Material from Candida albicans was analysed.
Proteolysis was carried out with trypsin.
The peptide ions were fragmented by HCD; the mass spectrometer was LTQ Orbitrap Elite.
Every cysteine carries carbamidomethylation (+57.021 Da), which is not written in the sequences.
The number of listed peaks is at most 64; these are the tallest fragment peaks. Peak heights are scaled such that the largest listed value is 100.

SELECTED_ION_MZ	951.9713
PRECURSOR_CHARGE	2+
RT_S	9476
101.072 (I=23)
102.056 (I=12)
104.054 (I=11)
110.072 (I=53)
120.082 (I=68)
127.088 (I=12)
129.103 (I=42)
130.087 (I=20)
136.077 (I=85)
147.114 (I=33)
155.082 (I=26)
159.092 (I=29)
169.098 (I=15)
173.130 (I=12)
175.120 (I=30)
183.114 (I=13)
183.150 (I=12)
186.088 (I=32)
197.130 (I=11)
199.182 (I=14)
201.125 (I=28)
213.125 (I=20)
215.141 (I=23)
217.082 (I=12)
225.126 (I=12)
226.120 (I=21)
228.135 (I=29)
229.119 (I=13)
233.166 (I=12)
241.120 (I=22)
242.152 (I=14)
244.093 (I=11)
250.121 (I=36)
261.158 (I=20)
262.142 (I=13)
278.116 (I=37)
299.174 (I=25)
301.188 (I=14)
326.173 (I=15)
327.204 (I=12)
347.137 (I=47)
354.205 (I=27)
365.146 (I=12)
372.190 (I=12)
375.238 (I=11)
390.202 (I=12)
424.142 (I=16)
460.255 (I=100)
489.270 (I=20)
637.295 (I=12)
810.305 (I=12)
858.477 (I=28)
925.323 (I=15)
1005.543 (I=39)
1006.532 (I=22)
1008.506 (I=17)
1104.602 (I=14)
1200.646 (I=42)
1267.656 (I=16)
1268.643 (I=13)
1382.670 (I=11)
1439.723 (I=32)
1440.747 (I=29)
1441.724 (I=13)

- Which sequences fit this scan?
  NYSVGDYVFGLIDPTSR
Certainty: almost certain
Other candidates: -

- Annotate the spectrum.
  y1: 175.120
y4: 460.255
y8: 858.477
y9: 1005.543
y10: 1104.602
y11: 1267.656
y12: 1382.670
y13: 1439.723
b2: 278.116
b3: 365.146
b3-18: 347.137
a2: 250.121
internal IDP: 326.173
imm. F: 120.082
imm. Y: 136.077